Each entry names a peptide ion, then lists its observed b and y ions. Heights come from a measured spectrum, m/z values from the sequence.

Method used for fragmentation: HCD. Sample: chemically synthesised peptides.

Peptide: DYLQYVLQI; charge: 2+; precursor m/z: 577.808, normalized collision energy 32
132.1019 ; intensité 84 (y1)
260.1605 ; intensité 35 (y2)
279.0975 ; intensité 100 (b2)
392.1816 ; intensité 62 (b3)
520.2402 ; intensité 36 (b4)
683.3035 ; intensité 79 (b5)
782.3719 ; intensité 47 (b6)

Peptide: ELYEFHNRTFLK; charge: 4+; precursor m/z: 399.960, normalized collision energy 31
147.1128 ; intensité 50 (y1)
204.1363 ; intensité 3 (y3^2)
243.1339 ; intensité 5 (b2)
260.1969 ; intensité 20 (y2)
305.8435 ; intensité 13 (y7^3)
332.7107 ; intensité 3 (y5^2)
354.8663 ; intensité 18 (y8^3)
389.7321 ; intensité 27 (y6^2)
397.8805 ; intensité 5 (y9^3)
407.2653 ; intensité 5 (y3)
452.2349 ; intensité 28 (y10^3)
458.2616 ; intensité 77 (y7^2)
508.3130 ; intensité 6 (y4)
531.7958 ; intensité 100 (y8^2)
596.3171 ; intensité 77 (y9^2)
664.4141 ; intensité 5 (y5)
677.8488 ; intensité 11 (y10^2)
778.4570 ; intensité 28 (y6)

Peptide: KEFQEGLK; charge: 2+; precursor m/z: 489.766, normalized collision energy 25
147.1128 ; intensité 23 (y1)
258.1448 ; intensité 4 (b2)
260.1969 ; intensité 3 (y2)
317.2183 ; intensité 19 (y3)
360.1716 ; intensité 1 (b6^2)
405.2133 ; intensité 1 (b3)
446.2609 ; intensité 8 (y4)
533.2719 ; intensité 1 (b4)
574.3195 ; intensité 7 (y5)
662.3144 ; intensité 8 (b5)
719.3359 ; intensité 7 (b6)
721.3879 ; intensité 66 (y6)
832.4199 ; intensité 27 (b7)
850.4305 ; intensité 100 (y7)

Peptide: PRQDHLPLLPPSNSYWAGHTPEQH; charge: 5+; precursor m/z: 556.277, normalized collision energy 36
156.0768 ; intensité 54 (y1)
249.1270 ; intensité 2 (b4^2)
254.1611 ; intensité 3 (b2)
255.6190 ; intensité 1 (y4^2)
284.1353 ; intensité 8 (y2)
317.6564 ; intensité 38 (b5^2)
374.1985 ; intensité 60 (b6^2)
403.1830 ; intensité 3 (y7^2)
413.1779 ; intensité 4 (y3)
422.7249 ; intensité 56 (b7^2)
438.1950 ; intensité 2 (y11^3)
438.7016 ; intensité 6 (y8^2)
479.2669 ; intensité 100 (b8^2)
497.2467 ; intensité 30 (b4)
510.2307 ; intensité 47 (y4)
531.7412 ; intensité 12 (y9^2)
535.8089 ; intensité 45 (b9^2)
611.2784 ; intensité 15 (y5)
613.2729 ; intensité 5 (y10^2)
634.3056 ; intensité 43 (b5)
656.7889 ; intensité 3 (y11^2)
713.8104 ; intensité 2 (y12^2)
747.3896 ; intensité 56 (b6)
805.3588 ; intensité 11 (y7)
805.8528 ; intensité 2 (y14^2)
844.4424 ; intensité 1 (b7)
876.3959 ; intensité 11 (y8)
957.5265 ; intensité 8 (b8)
1062.4752 ; intensité 6 (y9)
1070.6106 ; intensité 20 (b9)

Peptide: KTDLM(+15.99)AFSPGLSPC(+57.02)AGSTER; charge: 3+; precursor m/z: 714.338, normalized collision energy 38
173.0921 ; intensité 1 (b3^2)
175.1190 ; intensité 23 (y1)
230.1499 ; intensité 2 (b2)
303.1518 ; intensité 3 (b5^2)
304.1616 ; intensité 3 (y2)
345.1768 ; intensité 3 (b3)
390.6689 ; intensité 5 (y7^2)
405.2092 ; intensité 3 (y3)
439.1953 ; intensité 39 (y8^2)
455.7206 ; intensité 3 (b8^2)
458.2609 ; intensité 5 (b4)
482.7113 ; intensité 3 (y9^2)
492.2412 ; intensité 6 (y4)
532.7577 ; intensité 1 (b10^2)
549.2627 ; intensité 36 (y5)
589.2997 ; intensité 1 (b11^2)
605.2963 ; intensité 4 (b5)
616.2904 ; intensité 2 (y12^2)
620.2998 ; intensité 54 (y6)
676.3334 ; intensité 9 (b6)
780.3305 ; intensité 56 (y7)
823.4019 ; intensité 7 (b7)
877.3832 ; intensité 100 (y8)
910.4339 ; intensité 13 (b8)
964.4153 ; intensité 23 (y9)
1064.5081 ; intensité 15 (b10)
1077.4994 ; intensité 3 (y10)
1134.5208 ; intensité 5 (y11)
1177.5922 ; intensité 2 (b11)
1231.5736 ; intensité 3 (y12)
1318.6056 ; intensité 2 (y13)